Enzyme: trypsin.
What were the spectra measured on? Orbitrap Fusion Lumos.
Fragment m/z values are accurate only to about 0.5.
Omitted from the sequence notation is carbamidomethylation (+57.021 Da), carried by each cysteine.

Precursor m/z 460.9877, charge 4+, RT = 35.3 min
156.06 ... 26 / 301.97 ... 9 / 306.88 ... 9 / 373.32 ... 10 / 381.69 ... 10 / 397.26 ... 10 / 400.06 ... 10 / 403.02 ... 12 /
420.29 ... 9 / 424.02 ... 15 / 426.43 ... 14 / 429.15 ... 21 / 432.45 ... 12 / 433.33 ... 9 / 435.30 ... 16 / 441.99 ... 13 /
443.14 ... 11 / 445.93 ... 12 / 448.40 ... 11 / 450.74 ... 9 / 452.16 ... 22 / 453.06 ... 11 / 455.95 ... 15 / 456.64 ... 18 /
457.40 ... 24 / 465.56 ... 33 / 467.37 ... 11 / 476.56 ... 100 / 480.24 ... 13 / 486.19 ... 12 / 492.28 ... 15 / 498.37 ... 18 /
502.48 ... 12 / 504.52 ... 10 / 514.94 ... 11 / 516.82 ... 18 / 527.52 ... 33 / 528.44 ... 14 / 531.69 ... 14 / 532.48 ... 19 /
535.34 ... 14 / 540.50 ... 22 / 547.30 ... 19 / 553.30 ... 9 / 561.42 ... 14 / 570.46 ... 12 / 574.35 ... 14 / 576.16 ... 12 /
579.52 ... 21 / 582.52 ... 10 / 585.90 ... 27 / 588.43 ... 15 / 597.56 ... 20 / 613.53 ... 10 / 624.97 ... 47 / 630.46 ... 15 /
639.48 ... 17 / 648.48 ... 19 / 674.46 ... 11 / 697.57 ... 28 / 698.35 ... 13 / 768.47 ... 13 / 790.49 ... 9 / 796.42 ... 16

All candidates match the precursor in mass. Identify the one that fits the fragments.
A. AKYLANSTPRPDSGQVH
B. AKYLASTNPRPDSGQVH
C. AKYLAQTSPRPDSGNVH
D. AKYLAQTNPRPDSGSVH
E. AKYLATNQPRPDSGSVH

It's E: AKYLATNQPRPDSGSVH. b and y ions matched: 8 for A, 10 for B, 8 for C, 10 for D and 13 for E.

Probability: 98%
What each peak is:
y9++ 476.56
y1 156.06
y10++ 540.50
y11++ 597.56
b6 648.48
b5 547.30
b8++ 445.93
y5 486.19